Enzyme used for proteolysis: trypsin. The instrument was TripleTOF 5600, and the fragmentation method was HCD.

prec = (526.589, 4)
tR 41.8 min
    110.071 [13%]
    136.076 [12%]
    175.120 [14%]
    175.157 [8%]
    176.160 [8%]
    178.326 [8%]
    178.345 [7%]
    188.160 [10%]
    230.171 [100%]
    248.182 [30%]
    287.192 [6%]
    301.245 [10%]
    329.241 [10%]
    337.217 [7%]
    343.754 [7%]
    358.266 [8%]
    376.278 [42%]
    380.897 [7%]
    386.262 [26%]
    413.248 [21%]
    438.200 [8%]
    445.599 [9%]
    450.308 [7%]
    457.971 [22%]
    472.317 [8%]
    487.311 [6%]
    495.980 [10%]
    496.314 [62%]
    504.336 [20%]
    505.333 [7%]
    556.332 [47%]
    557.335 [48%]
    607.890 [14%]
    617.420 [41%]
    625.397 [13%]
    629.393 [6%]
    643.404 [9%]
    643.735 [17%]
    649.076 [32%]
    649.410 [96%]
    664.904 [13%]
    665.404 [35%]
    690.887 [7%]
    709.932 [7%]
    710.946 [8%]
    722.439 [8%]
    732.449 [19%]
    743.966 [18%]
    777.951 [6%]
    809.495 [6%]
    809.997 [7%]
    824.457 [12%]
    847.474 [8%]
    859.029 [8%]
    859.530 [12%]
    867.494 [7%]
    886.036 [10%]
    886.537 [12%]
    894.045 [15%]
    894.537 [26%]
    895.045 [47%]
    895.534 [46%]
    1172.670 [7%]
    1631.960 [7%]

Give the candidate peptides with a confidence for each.
(tmt)-VK(tmt)VNK(tmt)DDIQK(tmt)
Reliability: 0.99

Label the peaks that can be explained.
y1 = 376.278, y2 = 504.336, y3 = 617.420, y4 = 732.449, y5 = 847.474, b1 = 329.241, b2 2+ = 343.754, b4 2+ = 450.308, b6 3+ = 457.971, b7 2+ = 743.966, b7 3+ = 496.314, y1-H2O = 358.266, y2-NH3 = 487.311, a1 = 301.245, intact tag = 230.171

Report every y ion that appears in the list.
y1, y2, y3, y4 and y5.